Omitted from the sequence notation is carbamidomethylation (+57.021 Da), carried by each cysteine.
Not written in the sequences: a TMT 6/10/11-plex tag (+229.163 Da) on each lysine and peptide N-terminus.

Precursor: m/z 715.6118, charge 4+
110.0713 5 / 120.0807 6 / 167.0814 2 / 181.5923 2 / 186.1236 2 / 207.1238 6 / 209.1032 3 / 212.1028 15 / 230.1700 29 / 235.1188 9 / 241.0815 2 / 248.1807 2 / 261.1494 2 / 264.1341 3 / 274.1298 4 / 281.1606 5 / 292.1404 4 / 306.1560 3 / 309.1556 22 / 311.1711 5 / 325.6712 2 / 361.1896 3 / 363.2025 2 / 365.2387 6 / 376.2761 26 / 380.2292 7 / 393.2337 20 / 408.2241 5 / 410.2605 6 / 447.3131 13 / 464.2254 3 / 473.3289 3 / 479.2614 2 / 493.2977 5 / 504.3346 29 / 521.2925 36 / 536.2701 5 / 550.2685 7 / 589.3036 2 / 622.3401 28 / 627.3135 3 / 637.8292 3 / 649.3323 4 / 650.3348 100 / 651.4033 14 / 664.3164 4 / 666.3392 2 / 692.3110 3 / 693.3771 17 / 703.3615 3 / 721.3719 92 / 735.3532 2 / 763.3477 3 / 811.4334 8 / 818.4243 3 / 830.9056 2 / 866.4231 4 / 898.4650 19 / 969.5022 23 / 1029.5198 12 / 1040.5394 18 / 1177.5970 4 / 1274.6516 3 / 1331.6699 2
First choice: YQEAPPNVANNTGPHAASCFGAK (99%)
Modifications: only the fixed ones
Peak assignments: y1 +K 376.2761; y2 +A 447.3131; y3 +G 504.3346; y4 +F 651.4033; y5 +C 811.4334; y6 +S 898.4650; y7 +A 969.5022; y8 +A 1040.5394; y9 +H 1177.5970; y9++ 589.3036; y10 +P 1274.6516; y10++ 637.8292; y11 +G 1331.6699; y11++ 666.3392; y14++ +NNT 830.9056; y15++ +A 866.4231; b1 +Y 393.2337; b2 +Q 521.2925; b3 +E 650.3348; b4 +A 721.3719; b5 +P 818.4243; b7 +PN 1029.5198; b4-H2O 703.3615; a1 365.2387; a2 493.2977; a3 622.3401; a4 693.3771; int(PH-CO) 207.1238; int(HA) 209.1032; int(PN) 212.1028; int(PH) 235.1188; int(GPH) 292.1404; int(PHA) 306.1560; int(PPN) 309.1556; int(PNV) 311.1711; int(PPNV) 408.2241; int(PHAAS) 464.2254; int(PPNVA) 479.2614; H immonium 110.0713; F immonium 120.0807; whole tag 230.1700

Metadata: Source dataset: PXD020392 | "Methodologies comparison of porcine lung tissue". Material from Sus scrofa domesticus was analysed. Lung proteins extracted by boiling in SDS/NP-40 lysis buffer, BCA and in-gel quantitation, TMT 11-plex labelling, peptide fractionation, Orbitrap LC-MS with MS2, SPS-MS3 or RTS-MS3 acquisition. Sample conditions: material: lung tissue; tmt mix: control and hydrogen sulfide inhalation lung samples; fraction: fraction 4. Enzymatic digestion was performed using trypsin. Recorded with HCD fragmentation (instrument: Orbitrap Fusion Lumos).